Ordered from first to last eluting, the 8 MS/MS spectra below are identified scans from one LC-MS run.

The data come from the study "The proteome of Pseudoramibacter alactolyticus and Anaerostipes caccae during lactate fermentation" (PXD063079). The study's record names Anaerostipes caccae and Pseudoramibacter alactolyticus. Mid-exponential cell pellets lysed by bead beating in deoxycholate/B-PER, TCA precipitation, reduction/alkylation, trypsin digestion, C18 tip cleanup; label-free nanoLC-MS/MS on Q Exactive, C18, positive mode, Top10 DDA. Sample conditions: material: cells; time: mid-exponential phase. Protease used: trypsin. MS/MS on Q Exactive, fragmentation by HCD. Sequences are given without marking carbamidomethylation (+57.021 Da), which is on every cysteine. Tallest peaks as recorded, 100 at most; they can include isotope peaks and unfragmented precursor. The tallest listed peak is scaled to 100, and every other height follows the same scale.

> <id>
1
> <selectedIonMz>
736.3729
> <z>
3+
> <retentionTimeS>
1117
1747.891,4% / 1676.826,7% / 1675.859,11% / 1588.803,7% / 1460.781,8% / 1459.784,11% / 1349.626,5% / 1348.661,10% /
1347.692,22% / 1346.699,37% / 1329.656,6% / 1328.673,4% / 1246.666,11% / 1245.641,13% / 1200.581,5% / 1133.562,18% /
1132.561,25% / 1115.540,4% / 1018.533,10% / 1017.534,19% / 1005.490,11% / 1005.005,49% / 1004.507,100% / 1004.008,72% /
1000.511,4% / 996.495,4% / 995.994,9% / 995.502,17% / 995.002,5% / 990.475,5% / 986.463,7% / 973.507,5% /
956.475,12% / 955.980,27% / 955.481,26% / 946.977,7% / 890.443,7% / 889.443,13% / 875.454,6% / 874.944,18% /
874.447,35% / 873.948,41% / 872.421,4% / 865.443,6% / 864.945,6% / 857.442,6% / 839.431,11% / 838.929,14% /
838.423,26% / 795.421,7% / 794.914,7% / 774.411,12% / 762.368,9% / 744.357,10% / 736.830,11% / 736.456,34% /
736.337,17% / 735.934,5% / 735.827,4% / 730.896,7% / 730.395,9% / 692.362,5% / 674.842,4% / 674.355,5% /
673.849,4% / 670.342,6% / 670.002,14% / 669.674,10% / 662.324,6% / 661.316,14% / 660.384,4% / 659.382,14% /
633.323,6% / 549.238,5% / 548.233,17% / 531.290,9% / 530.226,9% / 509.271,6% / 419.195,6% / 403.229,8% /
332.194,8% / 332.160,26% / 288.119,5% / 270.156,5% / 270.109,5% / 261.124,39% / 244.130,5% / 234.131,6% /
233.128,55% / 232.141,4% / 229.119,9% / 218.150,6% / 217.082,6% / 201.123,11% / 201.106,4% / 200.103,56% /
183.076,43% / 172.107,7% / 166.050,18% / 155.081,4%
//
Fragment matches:
y2 +AK: 218.150
y3 +N: 332.194
y4 +A: 403.229
y5 +Q: 531.290
y6 +K: 659.382
y7 +D: 774.411
y8 +D: 889.443
y9 +K: 1017.534
y9++: 509.271
y10 +D: 1132.561
y11 +I: 1245.641
y12 +T: 1346.699
y12++: 673.849
y13 +I: 1459.784
y13++: 730.395
y14 +E: 1588.803
y14++: 794.914
y15 +S: 1675.859
y16++ +A: 873.948
y17++ +Y: 955.481
y18++ +P: 1004.008
y18+++: 669.674
b2 +AQ: 200.103
b15++: 838.423
y2-NH3: 201.123
y8-NH3: 872.421
y9-NH3: 1000.511
y10-NH3: 1115.540
y12-H2O: 1328.673
y12-NH3: 1329.656
y16-H2O++: 864.945
y17-NH3++: 946.977
y18-H2O++: 995.002
y18-NH3++: 995.502
b2-NH3: 183.076
b18-NH3++: 986.463
a2: 172.107
int SE: 217.082
int ID: 229.119
int PY-CO: 233.128
int DK: 244.130
int PY: 261.124
int ASE-H2O: 270.109
int ASE: 288.119
int PYA: 332.160
int PYAS: 419.195
int PYASE: 548.233
int PYASEI: 661.316
b2 isotope: 201.106
int PY-CO isotope: 234.131
int PYASE isotope: 549.238
y6 isotope: 660.384
int PYASEI isotope: 662.324
y12++ isotope: 674.355
y13++ isotope: 730.896
y14++ isotope: 795.421
b15++ isotope: 838.929
b15++ 2nd isotope: 839.431
y16-H2O++ isotope: 865.443
y16++ isotope: 874.447
y16++ 2nd isotope: 874.944
y16++ 3rd isotope: 875.454
y8 isotope: 890.443
y17++ isotope: 955.980
y17++ 2nd isotope: 956.475
y18++ isotope: 1004.507
y18++ 2nd isotope: 1005.005
y9 isotope: 1018.533
y10 isotope: 1133.562
y12 isotope: 1347.692
y13 isotope: 1460.781
Possible identities: {"AQPYASEITIDKDDKQANAK picked at isotope +1": "firm, 99%"}
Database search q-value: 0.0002

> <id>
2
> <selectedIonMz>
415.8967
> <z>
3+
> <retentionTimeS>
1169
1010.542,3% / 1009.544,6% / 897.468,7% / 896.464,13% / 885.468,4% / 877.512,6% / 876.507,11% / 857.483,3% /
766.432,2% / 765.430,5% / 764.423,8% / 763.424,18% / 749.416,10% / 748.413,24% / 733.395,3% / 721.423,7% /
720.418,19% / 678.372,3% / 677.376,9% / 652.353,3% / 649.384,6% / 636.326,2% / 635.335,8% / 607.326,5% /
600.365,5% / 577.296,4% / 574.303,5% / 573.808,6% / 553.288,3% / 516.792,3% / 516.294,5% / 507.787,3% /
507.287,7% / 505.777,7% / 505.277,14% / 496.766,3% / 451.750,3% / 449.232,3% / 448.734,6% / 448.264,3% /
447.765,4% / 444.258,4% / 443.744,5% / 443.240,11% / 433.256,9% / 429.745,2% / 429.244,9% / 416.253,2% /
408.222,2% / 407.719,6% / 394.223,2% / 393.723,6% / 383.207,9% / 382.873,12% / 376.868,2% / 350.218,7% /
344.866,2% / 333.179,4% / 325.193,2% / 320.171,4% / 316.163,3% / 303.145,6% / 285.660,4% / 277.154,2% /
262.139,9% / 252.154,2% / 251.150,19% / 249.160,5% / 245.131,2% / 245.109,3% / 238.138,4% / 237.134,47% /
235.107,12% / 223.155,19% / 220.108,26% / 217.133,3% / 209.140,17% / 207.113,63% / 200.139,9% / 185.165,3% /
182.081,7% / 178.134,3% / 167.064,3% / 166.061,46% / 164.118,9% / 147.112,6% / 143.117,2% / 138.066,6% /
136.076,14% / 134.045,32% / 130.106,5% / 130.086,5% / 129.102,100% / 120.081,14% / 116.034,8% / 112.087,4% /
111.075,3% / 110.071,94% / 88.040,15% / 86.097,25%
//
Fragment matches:
y1 +D: 134.045
y2 +K: 262.139
y3 +A: 333.179
y5 +PF: 577.296
y6 +R: 733.395
y7 +Y: 896.464
y7++: 448.734
y8 +L: 1009.544
y8++: 505.277
y9++ +H: 573.808
y9+++: 382.873
b2 +VH: 237.134
b3 +L: 350.218
y1-H2O: 116.034
y2-NH3: 245.109
y8-NH3++: 496.766
b5-NH3: 652.353
a2: 209.140
int PFA: 316.163
int LYR: 433.256
int PFAK: 444.258
L/I immonium: 86.097
D immonium: 88.040
H immonium: 110.071
R-NH3 immonium: 112.087
F immonium: 120.081
Y immonium: 136.076
H immonium isotope: 111.075
b2 isotope: 238.138
y9+++ isotope: 383.207
y7++ isotope: 449.232
y8++ isotope: 505.777
y7 isotope: 897.468
y8 isotope: 1010.542
Possible identities: {"VHLYRPFAKD": "firm, 99%"}

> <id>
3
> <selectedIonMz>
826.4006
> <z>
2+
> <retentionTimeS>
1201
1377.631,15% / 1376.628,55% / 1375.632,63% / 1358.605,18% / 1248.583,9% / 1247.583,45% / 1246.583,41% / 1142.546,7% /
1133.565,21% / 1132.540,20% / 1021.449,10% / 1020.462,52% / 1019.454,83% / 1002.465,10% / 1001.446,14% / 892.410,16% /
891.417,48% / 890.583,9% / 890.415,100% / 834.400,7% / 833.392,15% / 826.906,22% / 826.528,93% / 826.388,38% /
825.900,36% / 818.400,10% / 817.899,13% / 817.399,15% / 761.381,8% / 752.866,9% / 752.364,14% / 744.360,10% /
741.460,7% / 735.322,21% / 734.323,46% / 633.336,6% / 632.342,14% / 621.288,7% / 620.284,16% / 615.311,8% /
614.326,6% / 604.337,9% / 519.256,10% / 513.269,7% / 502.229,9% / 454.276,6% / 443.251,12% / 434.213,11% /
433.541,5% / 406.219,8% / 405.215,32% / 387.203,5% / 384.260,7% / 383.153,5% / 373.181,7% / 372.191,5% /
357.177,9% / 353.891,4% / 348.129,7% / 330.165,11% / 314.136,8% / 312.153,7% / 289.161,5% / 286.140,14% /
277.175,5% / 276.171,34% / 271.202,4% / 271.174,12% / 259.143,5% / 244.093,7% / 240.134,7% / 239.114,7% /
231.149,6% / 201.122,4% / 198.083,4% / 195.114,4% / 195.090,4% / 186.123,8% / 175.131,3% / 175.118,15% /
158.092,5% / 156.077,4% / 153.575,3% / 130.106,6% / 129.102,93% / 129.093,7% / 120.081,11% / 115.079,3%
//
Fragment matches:
y1 +R: 175.118
y3 +CV: 434.213
y5 +GE: 620.284
y6 +N: 734.323
y7 +V: 833.392
y8 +G: 890.415
y9 +E: 1019.454
y10 +L: 1132.540
y11 +N: 1246.583
y12 +E: 1375.632
y13++ +K: 752.364
b2 +FK: 276.171
b3 +E: 405.215
b4 +N: 519.256
b5 +L: 632.342
b6 +E: 761.381
y1-NH3: 158.092
y9-H2O: 1001.446
y12-NH3: 1358.605
b2-NH3: 259.143
b3-H2O: 387.203
b4-NH3: 502.229
b5-H2O: 614.326
b5-NH3: 615.311
b6-NH3: 744.360
precursor++: 825.900
int EN: 244.093
int EGV: 286.140
int ENL: 357.177
F immonium: 120.081
b2 isotope: 277.175
b3 isotope: 406.219
y5 isotope: 621.288
y6 isotope: 735.322
y13++ isotope: 752.866
y7 isotope: 834.400
y8 isotope: 891.417
y9 isotope: 1020.462
y11 isotope: 1247.583
y11 2nd isotope: 1248.583
y12 isotope: 1376.628
y12 2nd isotope: 1377.631
Possible identities: {"FKENLEGVNGECVR picked at isotope +1": "firm, 99%"}
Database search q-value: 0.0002

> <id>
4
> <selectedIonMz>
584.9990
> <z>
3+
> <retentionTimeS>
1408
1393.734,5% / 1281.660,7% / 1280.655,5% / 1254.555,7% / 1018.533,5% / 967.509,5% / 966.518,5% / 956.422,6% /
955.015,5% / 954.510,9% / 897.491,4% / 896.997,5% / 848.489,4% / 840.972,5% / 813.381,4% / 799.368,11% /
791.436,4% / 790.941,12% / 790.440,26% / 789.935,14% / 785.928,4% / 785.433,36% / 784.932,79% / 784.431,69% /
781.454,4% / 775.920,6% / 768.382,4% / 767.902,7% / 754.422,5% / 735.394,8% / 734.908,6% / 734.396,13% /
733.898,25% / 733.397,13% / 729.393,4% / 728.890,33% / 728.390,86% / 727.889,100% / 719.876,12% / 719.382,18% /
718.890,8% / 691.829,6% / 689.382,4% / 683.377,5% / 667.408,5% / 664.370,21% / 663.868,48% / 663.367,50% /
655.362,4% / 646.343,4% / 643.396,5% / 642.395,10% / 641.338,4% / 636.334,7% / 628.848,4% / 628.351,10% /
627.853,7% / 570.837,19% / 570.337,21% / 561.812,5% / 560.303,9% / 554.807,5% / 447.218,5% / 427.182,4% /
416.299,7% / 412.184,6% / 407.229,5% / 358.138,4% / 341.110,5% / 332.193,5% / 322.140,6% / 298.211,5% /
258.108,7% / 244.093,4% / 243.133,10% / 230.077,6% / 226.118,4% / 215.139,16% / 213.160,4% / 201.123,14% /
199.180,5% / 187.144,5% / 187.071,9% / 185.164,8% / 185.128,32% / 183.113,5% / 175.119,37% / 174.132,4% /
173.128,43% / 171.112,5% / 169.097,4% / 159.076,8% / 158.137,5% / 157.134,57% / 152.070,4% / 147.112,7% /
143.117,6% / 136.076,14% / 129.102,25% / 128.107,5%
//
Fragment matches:
y1 +R: 175.119
y3 +LK: 416.299
y5 +PE: 642.395
y9++: 570.337
y10++ +D: 627.853
y11++ +A: 663.367
y12++ +E: 727.889
y13++ +I: 784.431
y14++ +L: 840.972
b2 +AL: 185.128
b3 +I: 298.211
y12-H2O++: 718.890
y12-NH3++: 719.382
y13-NH3++: 775.920
a2: 157.134
int AD-CO: 159.076
int AD: 187.071
int IE-CO: 215.139
int DN: 230.077
int IE: 243.133
a2 isotope: 158.137
y9++ isotope: 570.837
y10++ isotope: 628.351
y10++ 2nd isotope: 628.848
y5 isotope: 643.396
y11++ isotope: 663.868
y11++ 2nd isotope: 664.370
y12++ isotope: 728.390
y12++ 2nd isotope: 728.890
y12++ 3rd isotope: 729.393
y13++ isotope: 784.932
y13++ 2nd isotope: 785.433
y13++ 3rd isotope: 785.928
Possible identities: {"ALIEADNNLRPELKR picked at isotope +1": "firm, 99%"}
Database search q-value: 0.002

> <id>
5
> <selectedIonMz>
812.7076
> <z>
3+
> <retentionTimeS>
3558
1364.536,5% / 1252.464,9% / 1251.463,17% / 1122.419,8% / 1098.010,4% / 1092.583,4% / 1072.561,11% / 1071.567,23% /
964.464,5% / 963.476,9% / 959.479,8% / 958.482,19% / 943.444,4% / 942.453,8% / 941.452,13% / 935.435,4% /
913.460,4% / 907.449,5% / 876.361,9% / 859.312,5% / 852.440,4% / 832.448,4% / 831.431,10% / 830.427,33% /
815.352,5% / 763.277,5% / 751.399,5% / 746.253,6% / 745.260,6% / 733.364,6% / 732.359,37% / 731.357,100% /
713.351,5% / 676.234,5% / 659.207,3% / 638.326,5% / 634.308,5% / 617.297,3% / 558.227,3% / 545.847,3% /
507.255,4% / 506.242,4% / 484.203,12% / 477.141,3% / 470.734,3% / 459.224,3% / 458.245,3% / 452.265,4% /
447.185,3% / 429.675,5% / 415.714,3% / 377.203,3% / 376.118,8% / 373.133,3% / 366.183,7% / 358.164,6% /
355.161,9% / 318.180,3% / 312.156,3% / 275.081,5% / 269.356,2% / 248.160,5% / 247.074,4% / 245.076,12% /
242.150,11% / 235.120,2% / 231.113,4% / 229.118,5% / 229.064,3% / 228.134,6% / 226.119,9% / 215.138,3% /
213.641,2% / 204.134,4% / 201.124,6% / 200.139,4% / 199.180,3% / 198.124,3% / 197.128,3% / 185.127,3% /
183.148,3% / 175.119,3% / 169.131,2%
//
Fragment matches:
y2 +TK: 248.160
y3 +E: 377.203
y4 +E: 506.242
y5 +Q: 634.308
y6 +P: 731.357
y6++: 366.183
y7 +V: 830.427
y7++: 415.714
y8 +Q: 958.482
y9 +L: 1071.567
b2 +NC: 275.081
b4 +DS: 477.141
b6 +AQ: 676.234
b7 +S: 763.277
b8 +L: 876.361
b10 +MD: 1122.419
b11 +E: 1251.463
b12 +I: 1364.536
y6-H2O: 713.351
y8-NH3: 941.452
y8-H2O++: 470.734
b6-NH3: 659.207
b7-H2O: 745.260
b8-NH3: 859.312
int VP: 197.128
int PQ-CO: 198.124
int QV-CO: 200.139
int SL: 201.124
int PQ: 226.119
int QV: 228.134
int LQ: 242.150
int DE: 245.076
int MD: 247.074
int PQE: 355.161
int MDE: 376.118
int PQEE: 484.203
y6 isotope: 732.359
y6 2nd isotope: 733.364
y7 isotope: 831.431
y8-NH3 isotope: 942.453
y8 isotope: 959.479
y9 isotope: 1072.561
b11 isotope: 1252.464
Possible identities: {"NCDSAQSLMDEILQVPQEETK picked at isotope +1": "firm, 99%"}
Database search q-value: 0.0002

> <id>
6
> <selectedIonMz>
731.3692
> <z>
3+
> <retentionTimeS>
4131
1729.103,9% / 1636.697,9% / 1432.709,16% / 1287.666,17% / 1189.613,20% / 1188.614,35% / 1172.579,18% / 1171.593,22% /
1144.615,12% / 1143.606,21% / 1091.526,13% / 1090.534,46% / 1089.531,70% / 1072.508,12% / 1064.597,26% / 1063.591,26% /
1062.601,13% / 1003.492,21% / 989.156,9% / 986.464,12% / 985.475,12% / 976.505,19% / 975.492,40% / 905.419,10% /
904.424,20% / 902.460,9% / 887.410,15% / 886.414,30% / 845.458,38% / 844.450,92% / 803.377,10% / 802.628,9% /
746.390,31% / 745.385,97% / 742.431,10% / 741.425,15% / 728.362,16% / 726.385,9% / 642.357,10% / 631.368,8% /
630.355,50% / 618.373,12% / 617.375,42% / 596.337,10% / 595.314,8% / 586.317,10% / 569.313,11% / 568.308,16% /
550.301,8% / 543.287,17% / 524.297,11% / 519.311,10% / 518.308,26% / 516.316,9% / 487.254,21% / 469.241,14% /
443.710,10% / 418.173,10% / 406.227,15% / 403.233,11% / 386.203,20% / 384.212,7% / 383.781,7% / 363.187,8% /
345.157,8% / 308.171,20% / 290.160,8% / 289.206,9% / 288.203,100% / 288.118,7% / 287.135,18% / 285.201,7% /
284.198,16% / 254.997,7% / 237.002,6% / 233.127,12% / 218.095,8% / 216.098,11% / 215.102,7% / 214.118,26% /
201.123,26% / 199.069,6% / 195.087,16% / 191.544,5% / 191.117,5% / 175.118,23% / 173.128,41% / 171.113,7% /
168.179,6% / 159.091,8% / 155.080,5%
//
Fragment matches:
y1 +R: 175.118
y2 +I: 288.203
y3 +D: 403.233
y4 +L: 516.316
y5 +N: 630.355
y6 +D: 745.385
y7 +V: 844.450
y8 +M: 975.492
y9 +N: 1089.531
y10 +V: 1188.614
y11 +V: 1287.666
y14++ +CSA: 803.377
b2 +TV: 201.123
b5 +TNA: 487.254
b6 +V: 586.317
b9 +CSA: 904.424
b10 +V: 1003.492
y3-NH3: 386.203
y6-NH3: 728.362
y9-NH3: 1072.508
y10-NH3: 1171.593
b5-H2O: 469.241
b6-H2O: 568.308
b9-H2O: 886.414
b10-H2O: 985.475
b10-NH3: 986.464
a2: 173.128
int AV: 171.113
int VN: 214.118
int VD: 215.102
int TN: 216.098
int TNA: 287.135
int VNM: 345.157
int AVCS: 418.173
y2 isotope: 289.206
b6-H2O isotope: 569.313
y6 isotope: 746.390
y7 isotope: 845.458
b9-H2O isotope: 887.410
y9 isotope: 1090.534
y10 isotope: 1189.613
Possible identities: {"TVTNAVCSAVVNMVDNLDIR picked at isotope +1": "firm, 99%"}
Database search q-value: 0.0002

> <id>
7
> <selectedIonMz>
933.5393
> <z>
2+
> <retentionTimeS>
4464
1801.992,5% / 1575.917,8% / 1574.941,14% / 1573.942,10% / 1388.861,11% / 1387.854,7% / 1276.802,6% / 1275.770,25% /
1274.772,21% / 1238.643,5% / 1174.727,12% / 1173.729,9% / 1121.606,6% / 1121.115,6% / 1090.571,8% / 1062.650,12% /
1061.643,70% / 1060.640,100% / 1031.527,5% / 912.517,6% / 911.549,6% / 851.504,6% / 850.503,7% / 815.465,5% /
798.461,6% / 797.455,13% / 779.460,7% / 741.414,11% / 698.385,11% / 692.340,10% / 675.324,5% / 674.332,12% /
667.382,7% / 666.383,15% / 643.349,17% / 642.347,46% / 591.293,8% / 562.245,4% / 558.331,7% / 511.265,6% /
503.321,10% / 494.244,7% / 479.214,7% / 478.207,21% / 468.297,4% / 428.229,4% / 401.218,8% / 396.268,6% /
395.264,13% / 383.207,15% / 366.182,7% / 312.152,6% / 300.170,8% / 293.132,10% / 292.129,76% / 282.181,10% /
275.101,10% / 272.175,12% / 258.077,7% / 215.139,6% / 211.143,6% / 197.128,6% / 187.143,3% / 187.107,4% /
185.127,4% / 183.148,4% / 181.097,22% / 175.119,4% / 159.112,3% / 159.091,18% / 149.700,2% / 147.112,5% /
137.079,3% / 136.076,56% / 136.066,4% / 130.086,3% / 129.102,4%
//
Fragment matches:
y1 +K: 147.112
y5: 503.321
y6 +Y: 666.383
y7 +L: 779.460
y8 +A: 850.503
y10 +PL: 1060.640
y11 +I: 1173.729
y12 +T: 1274.772
y13 +L: 1387.854
y14 +W: 1573.942
b2 +YQ: 292.129
b3 +W: 478.207
b4 +L: 591.293
b5 +T: 692.340
y1-H2O: 129.102
y1-NH3: 130.086
b2-NH3: 275.101
b5-H2O: 674.332
int IP-CO: 183.148
int LA: 185.127
int LT-CO: 187.143
int LT-H2O: 197.128
int IP: 211.143
int LT: 215.139
int WL-CO: 272.175
int PLA: 282.181
int WL: 300.170
int WLT-H2O: 383.207
int IPLA: 395.264
int WLT: 401.218
int QWL: 428.229
int PLALY: 558.331
Y immonium: 136.076
W immonium: 159.091
Y immonium isotope: 137.079
b2 isotope: 293.132
int IPLA isotope: 396.268
b3 isotope: 479.214
y6 isotope: 667.382
y8 isotope: 851.504
y10 isotope: 1061.643
y10 2nd isotope: 1062.650
y11 isotope: 1174.727
y12 isotope: 1275.770
y13 isotope: 1388.861
y14 isotope: 1574.941
Possible identities: {"YQWLTIPLALYGTVVK picked at isotope +1": "firm, 99%"}
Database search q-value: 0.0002

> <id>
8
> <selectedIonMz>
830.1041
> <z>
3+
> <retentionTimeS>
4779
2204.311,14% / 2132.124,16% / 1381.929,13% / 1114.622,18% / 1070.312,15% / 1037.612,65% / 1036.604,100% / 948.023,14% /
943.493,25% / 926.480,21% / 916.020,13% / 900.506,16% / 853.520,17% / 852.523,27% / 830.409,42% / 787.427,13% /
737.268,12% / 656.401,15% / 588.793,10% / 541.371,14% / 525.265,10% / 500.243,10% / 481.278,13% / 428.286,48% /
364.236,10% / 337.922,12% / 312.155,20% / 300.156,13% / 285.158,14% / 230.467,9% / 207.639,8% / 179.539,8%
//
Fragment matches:
y4: 428.286
y5 +I: 541.371
y6 +D: 656.401
y8 +PV: 852.523
y10 +PS: 1036.604
b3 +GVQ: 285.158
b9: 943.493
b5-CH4SO: 481.278
b9-NH3: 926.480
int DAI: 300.156
int PVD: 312.155
y8 isotope: 853.520
y10 isotope: 1037.612
Possible identities: {"GVQM[+15.9949]LVDAIVDYMPSPVDIPAIK picked at isotope +1": "good, 85%"}
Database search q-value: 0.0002